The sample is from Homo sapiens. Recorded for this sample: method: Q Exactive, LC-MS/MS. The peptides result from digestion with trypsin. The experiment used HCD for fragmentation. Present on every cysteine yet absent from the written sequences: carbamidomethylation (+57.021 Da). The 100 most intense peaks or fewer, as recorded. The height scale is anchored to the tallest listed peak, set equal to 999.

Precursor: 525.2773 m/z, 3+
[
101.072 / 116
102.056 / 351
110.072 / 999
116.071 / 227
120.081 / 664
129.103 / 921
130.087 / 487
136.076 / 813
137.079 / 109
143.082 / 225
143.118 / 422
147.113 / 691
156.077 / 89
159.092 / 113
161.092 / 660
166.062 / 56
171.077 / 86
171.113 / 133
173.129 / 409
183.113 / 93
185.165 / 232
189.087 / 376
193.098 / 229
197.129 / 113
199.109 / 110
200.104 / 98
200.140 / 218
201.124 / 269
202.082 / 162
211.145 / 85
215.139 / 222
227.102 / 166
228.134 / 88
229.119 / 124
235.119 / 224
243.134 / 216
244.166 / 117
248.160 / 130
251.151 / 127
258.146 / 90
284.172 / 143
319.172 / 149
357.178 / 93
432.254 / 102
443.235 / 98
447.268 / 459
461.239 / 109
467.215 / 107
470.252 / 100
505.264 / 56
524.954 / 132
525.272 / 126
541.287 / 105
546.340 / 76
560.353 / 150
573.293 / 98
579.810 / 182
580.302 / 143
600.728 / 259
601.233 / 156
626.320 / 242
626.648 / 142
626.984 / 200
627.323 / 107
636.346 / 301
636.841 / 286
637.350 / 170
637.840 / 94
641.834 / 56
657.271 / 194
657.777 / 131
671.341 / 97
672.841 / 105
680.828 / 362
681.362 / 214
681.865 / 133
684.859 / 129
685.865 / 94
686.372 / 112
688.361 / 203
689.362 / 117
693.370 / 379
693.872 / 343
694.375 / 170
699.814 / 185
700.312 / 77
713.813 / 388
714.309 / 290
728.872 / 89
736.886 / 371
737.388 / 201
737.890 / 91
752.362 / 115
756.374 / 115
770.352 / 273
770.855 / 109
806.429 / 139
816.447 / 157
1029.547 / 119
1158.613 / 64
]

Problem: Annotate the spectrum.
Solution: 147.113 -> y1+ | 284.172 -> y2+ | 470.252 -> y3+ | 541.287 -> y4+ | 688.361 -> y5+ | 816.447 -> y6+ | 1029.547 -> y8+ | 1158.613 -> y9+ | 579.810 -> y9++ | 636.346 -> y10++ | 693.370 -> y11++ | 736.886 -> y12++ | 189.087 -> b2+ | 129.103 -> y1-H2O+ | 130.087 -> y1-NH3+ | 671.341 -> y5-NH3+ | 684.859 -> y11-NH3++ | 171.077 -> b2-H2O+ | 161.092 -> a2+ | 525.272 -> precursor+++ | 357.178 -> NLE internal | 102.056 -> imm. E | 110.072 -> imm. H | 120.081 -> imm. F | 159.092 -> imm. W | 636.841 -> y10++ isotope | 689.362 -> y5+ isotope | 693.872 -> y11++ isotope | 694.375 -> y11++ 2nd isotope | 737.388 -> y12++ isotope | 737.890 -> y12++ 2nd isotope

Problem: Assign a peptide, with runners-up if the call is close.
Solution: TSNLENVKFAWHK
P(correct): 0.99

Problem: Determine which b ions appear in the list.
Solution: b2.

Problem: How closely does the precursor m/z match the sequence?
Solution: The mass error is +3.3 ppm, as the calculated m/z is 525.2756.

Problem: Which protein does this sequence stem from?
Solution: Histamine N-methyltransferase (HNMT, P50135), residues 105 to 117.